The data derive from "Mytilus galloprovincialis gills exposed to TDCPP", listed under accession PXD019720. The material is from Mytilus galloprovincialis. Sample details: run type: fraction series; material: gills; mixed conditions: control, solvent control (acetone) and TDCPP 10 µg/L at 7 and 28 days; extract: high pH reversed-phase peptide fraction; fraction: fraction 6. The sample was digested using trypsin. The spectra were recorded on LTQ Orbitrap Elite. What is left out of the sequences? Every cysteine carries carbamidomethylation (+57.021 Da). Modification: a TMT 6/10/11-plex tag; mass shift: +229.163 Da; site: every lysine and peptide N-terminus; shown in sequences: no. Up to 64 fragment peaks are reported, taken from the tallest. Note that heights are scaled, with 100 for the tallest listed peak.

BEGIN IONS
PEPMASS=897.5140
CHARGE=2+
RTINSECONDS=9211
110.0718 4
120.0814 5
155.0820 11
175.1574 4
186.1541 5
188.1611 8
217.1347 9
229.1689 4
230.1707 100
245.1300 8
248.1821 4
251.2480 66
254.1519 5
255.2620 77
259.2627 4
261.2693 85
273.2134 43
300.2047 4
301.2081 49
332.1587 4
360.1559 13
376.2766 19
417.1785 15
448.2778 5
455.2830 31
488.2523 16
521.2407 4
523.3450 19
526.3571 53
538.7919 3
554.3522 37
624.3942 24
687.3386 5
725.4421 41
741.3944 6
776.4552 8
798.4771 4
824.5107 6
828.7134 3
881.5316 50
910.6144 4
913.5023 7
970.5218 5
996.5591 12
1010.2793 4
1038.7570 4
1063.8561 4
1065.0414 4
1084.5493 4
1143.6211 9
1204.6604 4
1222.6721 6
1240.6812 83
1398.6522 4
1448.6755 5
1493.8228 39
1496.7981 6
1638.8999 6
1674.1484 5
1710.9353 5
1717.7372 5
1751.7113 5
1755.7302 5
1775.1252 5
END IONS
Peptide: APGVPFDGVTTFK (confidence 0.99)
Molecular formula: C79[13C]8H134N16[15N]2O22 | Cleavages seen: 11 of 12 | Precursor neutral mass: 1793.013 Da | Residues whose order the peaks leave open: P2-G3
Marked peaks:
120.08 immonium F
155.08 int. PG
217.13 int. PF-CO
230.17 tag ion
245.13 int. PF
254.15 int. PGV
273.21 a1
301.21 b1
360.16 int. PFD
376.28 y1
417.18 int. PFDG
455.28 b3
523.35 y2
526.36 a4
554.35 b4
624.39 y3
725.44 y4
798.48 b6
824.51 y5
881.53 y6
913.50 b7
970.52 b8
996.56 y7
1143.62 y8
1222.67 y9-H2O
1240.68 y9
1493.82 y12